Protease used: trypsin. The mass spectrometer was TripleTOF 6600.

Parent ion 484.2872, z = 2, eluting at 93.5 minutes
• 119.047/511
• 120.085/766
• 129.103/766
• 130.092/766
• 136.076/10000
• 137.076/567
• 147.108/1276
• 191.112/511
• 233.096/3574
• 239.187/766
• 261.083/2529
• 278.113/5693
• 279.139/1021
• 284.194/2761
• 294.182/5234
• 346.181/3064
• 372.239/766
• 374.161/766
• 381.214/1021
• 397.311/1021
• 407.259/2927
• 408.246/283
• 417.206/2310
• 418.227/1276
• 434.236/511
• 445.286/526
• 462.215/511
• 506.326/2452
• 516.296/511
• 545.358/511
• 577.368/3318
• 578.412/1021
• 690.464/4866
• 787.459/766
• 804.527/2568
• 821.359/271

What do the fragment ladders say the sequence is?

Precursor record: m/z 484.2872 | charge 2+ | neutral mass 966.560 Da.

In the y series, reading runs from the C-terminus and begins at water plus a proton (19.018):
y1 147.108: +128.090 = K
y2 294.182: +147.074 = F
y3 407.259: +113.077 = L/I
y4 506.326: +99.067 = V
y5 577.368: +71.042 = A
y6 690.464: +113.096 = L/I
y7 804.527: +114.063 = N
Last y ion to MH+: 163.04 = Y

The spectrum matches YNLAVLFK, whose calculated mass is 966.554 Da. The mass differences alone cannot distinguish L from I.

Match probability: 99%
Annotation: 129.103 [y(1)-H2O] | 136.076 [immonium Y] | 147.108 [y(1)] | 261.083 [b(2)-NH3] | 278.113 [b(2)] | 284.194 [int LAV] | 294.182 [y(2)] | 374.161 [b(3)-NH3] | 407.259 [y(3)] | 506.326 [y(4)] | 577.368 [y(5)] | 690.464 [y(6)] | 787.459 [y(7)-NH3] | 804.527 [y(7)]